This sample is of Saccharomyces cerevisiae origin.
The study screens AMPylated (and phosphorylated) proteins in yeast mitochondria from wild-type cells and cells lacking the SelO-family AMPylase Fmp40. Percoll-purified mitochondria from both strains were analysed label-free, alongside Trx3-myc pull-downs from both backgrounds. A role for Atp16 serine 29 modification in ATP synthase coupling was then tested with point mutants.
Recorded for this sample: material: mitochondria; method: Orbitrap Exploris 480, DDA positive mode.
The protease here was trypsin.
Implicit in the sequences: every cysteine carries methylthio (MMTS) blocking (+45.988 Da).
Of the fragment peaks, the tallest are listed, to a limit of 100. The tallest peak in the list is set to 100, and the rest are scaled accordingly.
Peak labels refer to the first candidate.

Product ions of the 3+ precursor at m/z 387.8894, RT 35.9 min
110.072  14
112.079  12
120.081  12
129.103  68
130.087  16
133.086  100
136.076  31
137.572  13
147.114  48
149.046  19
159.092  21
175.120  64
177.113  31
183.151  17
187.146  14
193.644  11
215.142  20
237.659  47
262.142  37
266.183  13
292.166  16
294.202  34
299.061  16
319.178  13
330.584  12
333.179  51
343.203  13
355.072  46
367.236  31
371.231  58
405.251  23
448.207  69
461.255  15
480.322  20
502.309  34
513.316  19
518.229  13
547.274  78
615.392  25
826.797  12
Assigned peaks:
y1 +K: 147.11
y2 +D: 262.14
y3 +A: 333.18
y4 +D: 448.21
y5 +V: 547.27
b2 +YK: 292.17
b3 +L: 405.25
b4 +P: 502.31
b5 +I: 615.39
y1-18: 129.10
y1-17: 130.09
immonium Y: 136.08
Assignment: YKLPIVDADK (prob. 99%)
Formula: C54H88N12O16
Calculated mass: 1160.6441 Da
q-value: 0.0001
Species: Saccharomyces cerevisiae
Order taken from the database: Y1-K2